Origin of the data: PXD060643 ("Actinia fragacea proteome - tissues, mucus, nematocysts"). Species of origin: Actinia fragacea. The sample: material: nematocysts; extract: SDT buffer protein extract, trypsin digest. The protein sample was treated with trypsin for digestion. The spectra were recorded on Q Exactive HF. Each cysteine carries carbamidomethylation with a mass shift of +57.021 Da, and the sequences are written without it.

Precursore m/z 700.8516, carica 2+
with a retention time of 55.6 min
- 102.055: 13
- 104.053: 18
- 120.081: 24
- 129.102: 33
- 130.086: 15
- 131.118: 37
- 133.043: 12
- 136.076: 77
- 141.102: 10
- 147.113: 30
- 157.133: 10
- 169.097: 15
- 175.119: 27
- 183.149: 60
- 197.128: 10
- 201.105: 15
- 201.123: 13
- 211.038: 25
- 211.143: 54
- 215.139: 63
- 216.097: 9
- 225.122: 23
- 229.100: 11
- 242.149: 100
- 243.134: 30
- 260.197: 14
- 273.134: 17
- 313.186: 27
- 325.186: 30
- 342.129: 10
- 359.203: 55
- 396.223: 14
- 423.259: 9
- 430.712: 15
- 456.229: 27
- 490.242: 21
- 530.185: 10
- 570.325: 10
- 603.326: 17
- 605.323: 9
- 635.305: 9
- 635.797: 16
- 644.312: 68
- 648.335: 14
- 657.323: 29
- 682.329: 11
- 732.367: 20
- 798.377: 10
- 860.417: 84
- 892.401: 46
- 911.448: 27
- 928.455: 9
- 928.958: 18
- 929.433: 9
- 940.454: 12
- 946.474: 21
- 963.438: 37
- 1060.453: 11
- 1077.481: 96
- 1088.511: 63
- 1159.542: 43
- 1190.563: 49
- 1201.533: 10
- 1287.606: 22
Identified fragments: 102.055 = E immonium | 104.053 = M immonium | 133.043 = C(cam) immonium | 175.119 = y1 | 183.149 = a2 | 211.143 = b2 | 325.186 = internal PLN | 359.203 = y3 | 396.223 = internal PLNA | 490.242 = y4 | 603.326 = y5 | 635.305 = y11-18^2+ | 635.797 = y11-17^2+ | 644.312 = y11^2+ | 732.367 = y6 | 798.377 = b7 | 892.401 = y7 | 963.438 = y8 | 1060.453 = y9-17 | 1077.481 = y9 | 1190.563 = y10 | 1287.606 = y11
Call: IPLNACELMPSR
Posterior probability: 0.90
Mods: only the fixed ones | Matched intensity: 40% | Backbone bonds with an ion: 10 of 11 | Protein: Myotubularin-related protein 13-like (LOC116295997, A0A6P8I4X6) | Order not shown by the fragments: P10-S11